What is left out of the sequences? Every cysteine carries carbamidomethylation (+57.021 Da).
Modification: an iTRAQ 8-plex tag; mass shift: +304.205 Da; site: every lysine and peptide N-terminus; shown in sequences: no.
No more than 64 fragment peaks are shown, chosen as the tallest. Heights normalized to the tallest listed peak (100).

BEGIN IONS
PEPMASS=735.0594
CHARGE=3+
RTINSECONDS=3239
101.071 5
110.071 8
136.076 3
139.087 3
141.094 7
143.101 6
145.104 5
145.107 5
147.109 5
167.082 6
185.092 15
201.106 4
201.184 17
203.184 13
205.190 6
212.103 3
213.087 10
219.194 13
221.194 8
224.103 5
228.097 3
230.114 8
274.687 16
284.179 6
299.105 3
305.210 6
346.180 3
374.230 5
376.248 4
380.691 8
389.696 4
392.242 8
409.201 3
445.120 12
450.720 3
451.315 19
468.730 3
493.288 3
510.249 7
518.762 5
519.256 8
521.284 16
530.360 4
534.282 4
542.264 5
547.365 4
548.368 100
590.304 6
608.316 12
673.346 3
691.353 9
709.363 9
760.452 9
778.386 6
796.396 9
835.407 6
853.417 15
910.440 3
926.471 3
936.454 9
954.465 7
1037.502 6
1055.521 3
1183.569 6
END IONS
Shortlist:
1) SESTSGTTQFIPDPK | 99%
PTMs: only the fixed ones; Elemental formula: C82[13C]14H155N23[15N]2O33; Theoretical neutral mass: 2202.1630 Da; Error: -3.0 ppm; Matched intensity: 61%; Backbone bonds with an ion: 11 of 14; Precursor neutral mass: 2202.156 Da; Residues the ladder does not order: T8-Q9, F10-I11, P12-D13
Explained peaks: 451.315 -> y1, 548.368 -> y2, 274.687 -> y2^2, 760.452 -> y4, 392.242 -> b1, 521.284 -> b2, 608.316 -> b3, 709.363 -> b4, 796.396 -> b5, 853.417 -> b6, 954.465 -> b7, 1183.569 -> b9, 530.360 -> y2-H2O, 590.304 -> b3-H2O, 691.353 -> b4-H2O, 778.386 -> b5-H2O, 835.407 -> b6-H2O, 936.454 -> b7-H2O, 1037.502 -> b8-H2O, 493.288 -> a2, 926.471 -> a7, 185.092 -> PD-CO internal, 212.103 -> TQ-H2O internal, 213.087 -> PD internal, 230.114 -> TQ internal, 101.071 -> imm. Q, 305.210 -> intact tag

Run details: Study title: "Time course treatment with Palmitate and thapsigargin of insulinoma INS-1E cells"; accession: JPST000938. The sample was sourced from Rattus rattus. Sample details: material: INS-1E insulinoma cells; strain: INS-1E. The peptides come from proteins digested with trypsin. The fragmentation method was HCD, and the measurements were made on LTQ Orbitrap Velos.